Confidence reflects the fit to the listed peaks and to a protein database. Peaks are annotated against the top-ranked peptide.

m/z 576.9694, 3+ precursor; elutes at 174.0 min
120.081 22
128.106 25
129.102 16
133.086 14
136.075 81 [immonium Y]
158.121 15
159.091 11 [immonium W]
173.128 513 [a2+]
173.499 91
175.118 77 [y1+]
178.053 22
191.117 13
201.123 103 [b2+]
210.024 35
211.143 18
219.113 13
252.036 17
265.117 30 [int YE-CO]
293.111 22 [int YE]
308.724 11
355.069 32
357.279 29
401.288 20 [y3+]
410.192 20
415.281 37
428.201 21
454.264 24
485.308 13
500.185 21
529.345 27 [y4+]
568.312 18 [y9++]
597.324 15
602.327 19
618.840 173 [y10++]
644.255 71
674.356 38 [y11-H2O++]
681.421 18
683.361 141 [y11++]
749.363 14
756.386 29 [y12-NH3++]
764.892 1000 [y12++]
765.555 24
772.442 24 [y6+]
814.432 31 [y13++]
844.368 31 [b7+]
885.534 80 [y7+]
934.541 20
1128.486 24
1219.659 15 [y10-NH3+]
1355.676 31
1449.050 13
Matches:
1) TVYETLDIGWQLLR, carrying a sodium ion in place of a proton (+21.982 Da) at an undetermined site | fairly confident, 90%
Source protein: V-type proton ATPase subunit B, brain isoform (Atp6v1b2, P62814) | Organism: Mus musculus

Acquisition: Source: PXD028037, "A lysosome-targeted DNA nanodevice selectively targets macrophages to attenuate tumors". organism=Mus musculus. Digestion enzyme: trypsin. Instrument: Orbitrap Fusion Lumos, HCD.